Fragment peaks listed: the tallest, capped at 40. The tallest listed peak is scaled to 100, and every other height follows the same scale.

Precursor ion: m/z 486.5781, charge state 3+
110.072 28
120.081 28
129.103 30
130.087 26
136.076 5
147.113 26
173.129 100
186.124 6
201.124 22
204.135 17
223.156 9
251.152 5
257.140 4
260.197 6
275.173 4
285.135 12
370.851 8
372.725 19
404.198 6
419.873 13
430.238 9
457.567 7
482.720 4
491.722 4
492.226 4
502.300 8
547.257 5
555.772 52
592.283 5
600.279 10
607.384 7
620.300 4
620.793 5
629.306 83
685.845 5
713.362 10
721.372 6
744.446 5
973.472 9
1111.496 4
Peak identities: a2 173.13, y10++ 629.31, y9++ 555.77, y1-H2O 129.10, Imm-F 120.08, Imm-H 110.07, y1 147.11, y1-NH3 130.09, b2 201.12, y2 204.14, y10+++ 419.87, int. FH 285.14, y8 973.47, y9+++ 370.85, y11+++ 457.57, y2-H2O 186.12, Imm-Y 136.08, b9++ 592.28, y9-NH3++ 547.26, y11++ 685.85, y10-NH3++ 620.79, y3 275.17, y10-H2O++ 620.30, int. FH-CO 257.14
Peptide call: SLFHYRQ(deam)YSAGK
Probability correct: 0.95
Also possible: none in contention
Calculated mass: 1456.7099 Da | Error: +1.8 ppm | Share of listed intensity explained: 81% | Protein: Carbamoyl-phosphate synthase [ammonia], mitochondrial (Cps1, Q8C196) | Organism: Mus musculus | Neutral mass: 1456.712 Da | Residues the ladder does not order: Y5-S9

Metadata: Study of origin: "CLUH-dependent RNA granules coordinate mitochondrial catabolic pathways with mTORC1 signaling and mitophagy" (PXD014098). Sample species: Mus musculus. Recorded for this sample: material: primary hepatocytes; genotype: liver-specific Cluh knockout. Protease used: trypsin. Instrument = Q Exactive; fragmentation = HCD.